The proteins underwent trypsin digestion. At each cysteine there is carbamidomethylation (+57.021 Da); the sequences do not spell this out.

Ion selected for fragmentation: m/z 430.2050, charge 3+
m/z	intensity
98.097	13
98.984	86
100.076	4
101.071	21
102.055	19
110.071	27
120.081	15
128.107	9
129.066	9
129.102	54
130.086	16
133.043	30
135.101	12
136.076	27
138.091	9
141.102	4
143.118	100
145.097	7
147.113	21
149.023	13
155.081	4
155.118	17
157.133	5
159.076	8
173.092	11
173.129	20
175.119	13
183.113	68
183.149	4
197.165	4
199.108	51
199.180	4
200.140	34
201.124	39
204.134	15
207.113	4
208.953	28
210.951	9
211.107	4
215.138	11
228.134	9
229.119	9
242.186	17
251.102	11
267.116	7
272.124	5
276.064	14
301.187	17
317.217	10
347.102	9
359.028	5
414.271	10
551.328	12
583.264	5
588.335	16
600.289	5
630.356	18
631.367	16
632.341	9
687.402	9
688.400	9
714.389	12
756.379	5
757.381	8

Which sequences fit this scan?
EVCDAYHLGPK - very high

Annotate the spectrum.
a1 (102.06) | imm H (110.07) | y1-H2O (129.10) | y1-NH3 (130.09) | imm C(cam) (133.04) | imm Y (136.08) | y1 (147.11) | a2 (201.12) | b2-H2O (211.11) | b2 (229.12) | y3 (301.19) | y4 (414.27) | y5 (551.33) | y6 (714.39)

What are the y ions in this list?
y1, y3, y4, y5 and y6.

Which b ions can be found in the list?
b2.

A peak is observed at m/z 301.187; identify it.
The peak at m/z 301.187 is y3: the last 3 residues (GPK), charge 1+.

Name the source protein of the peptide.
Transcriptional regulatory protein FlgR (flgR, O25408, Helicobacter pylori), residues 324 to 334.